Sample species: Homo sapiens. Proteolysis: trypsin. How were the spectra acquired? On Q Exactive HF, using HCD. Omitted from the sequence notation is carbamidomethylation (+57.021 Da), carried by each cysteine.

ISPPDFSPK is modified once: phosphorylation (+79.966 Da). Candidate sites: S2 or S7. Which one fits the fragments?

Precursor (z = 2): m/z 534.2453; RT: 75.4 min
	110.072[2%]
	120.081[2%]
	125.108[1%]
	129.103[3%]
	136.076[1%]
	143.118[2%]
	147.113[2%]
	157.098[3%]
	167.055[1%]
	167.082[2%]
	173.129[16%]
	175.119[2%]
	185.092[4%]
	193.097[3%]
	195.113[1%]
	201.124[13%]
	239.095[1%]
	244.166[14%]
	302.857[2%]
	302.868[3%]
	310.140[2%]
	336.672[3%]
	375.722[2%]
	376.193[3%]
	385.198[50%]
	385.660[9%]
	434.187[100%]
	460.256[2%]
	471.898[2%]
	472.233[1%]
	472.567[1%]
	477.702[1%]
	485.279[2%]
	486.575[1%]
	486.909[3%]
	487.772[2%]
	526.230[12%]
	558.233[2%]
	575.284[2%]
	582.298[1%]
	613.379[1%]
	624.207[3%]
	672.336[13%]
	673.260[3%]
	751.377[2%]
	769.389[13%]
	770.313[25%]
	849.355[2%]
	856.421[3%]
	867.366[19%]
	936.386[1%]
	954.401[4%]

Modified at S7: ISPPDFS(+79.97)PK. When tested against y7(2+) at 434.187, y6 at 770.313 and y7 at 867.366, the placement at S7 holds and the placement at S2 does not.

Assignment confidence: secure
Peak assignments: 120.081 Imm-F, 129.103 y1-18, 147.113 y1, 157.098 int(SP-28), 167.082 int(SP-18), 173.129 a2, 185.092 int(SP), 195.113 int(PP), 201.124 b2, 244.166 y2, 310.140 int(PPD), 336.672 y6-98(2+), 385.198 y7-98(2+), 385.660 y6(2+), 434.187 y7(2+), 460.256 y4-98, 477.702 y8(2+), 558.233 y4, 575.284 y5-98, 624.207 int(PPDFS(+79.97)), 672.336 y6-98, 673.260 y5, 769.389 y7-98, 770.313 y6, 849.355 y7-18, 856.421 y8-98, 867.366 y7, 936.386 y8-18, 954.401 y8